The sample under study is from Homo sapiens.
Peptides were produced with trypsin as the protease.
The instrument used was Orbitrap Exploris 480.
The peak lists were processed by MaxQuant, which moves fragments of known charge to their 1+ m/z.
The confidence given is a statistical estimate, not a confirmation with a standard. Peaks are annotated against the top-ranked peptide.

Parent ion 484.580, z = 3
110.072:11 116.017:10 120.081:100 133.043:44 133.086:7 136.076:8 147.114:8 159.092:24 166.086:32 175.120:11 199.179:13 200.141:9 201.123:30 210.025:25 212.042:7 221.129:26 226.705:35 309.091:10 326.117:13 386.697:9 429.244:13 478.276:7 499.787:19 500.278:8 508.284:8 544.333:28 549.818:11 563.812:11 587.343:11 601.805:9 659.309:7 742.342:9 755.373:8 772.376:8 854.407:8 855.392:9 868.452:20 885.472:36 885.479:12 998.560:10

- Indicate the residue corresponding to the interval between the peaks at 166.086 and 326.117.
  With a residue mass of 160.031, cysteine (C) with carbamidomethylation matches the gap of 160.031.

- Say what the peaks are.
  y1 = 166.09, y2 = 326.12, b5 = 659.31, b6 = 772.38, b6(2+) = 386.70, b7 = 885.47, b8 = 998.56, b8(2+) = 499.79, b9(2+) = 563.81, Imm-H = 110.07, Imm-F = 120.08, Imm-C(cam) = 133.04, Imm-W = 159.09

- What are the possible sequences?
  WPTHHLLIQC[+57.0215]F
Est. probability: 0.99

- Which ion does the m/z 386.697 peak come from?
  m/z 386.697 is b6(2+): the first 6 residues (WPTHHL), charge 2+.

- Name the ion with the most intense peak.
  m/z 120.081 is labelled Imm-F, which refers to the immonium ion of phenylalanine.